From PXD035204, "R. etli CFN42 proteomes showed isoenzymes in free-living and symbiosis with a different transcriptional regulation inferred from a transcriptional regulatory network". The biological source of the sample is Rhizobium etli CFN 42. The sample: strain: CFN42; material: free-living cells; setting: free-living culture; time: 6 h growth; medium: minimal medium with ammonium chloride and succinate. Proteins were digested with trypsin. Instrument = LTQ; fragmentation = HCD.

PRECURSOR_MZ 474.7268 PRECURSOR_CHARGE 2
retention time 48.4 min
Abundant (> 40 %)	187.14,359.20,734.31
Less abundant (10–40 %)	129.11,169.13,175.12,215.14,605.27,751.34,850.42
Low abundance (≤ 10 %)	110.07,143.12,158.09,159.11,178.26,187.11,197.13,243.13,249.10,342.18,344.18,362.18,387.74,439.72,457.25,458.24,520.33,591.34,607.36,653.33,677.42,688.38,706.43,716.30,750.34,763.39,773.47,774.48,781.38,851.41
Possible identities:
1. TIEMDPSR [95%]
Modifications: none | Calculated monoisotopic mass: 947.4382 Da | Error: +0.9 ppm | Explained intensity: 69% | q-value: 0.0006 | Neutral mass: 947.439 Da
Fragment annotation:
187.14,a(2)+
734.31,y(6)+
359.20,y(3)+
215.14,b(2)+
605.27,y(5)+
175.12,y(1)+
716.30,y(6)-H2O+
197.13,b(2)-H2O+
243.13,internal-IE
344.18,b(3)+
342.18,y(3)-NH3+
158.09,y(1)-NH3+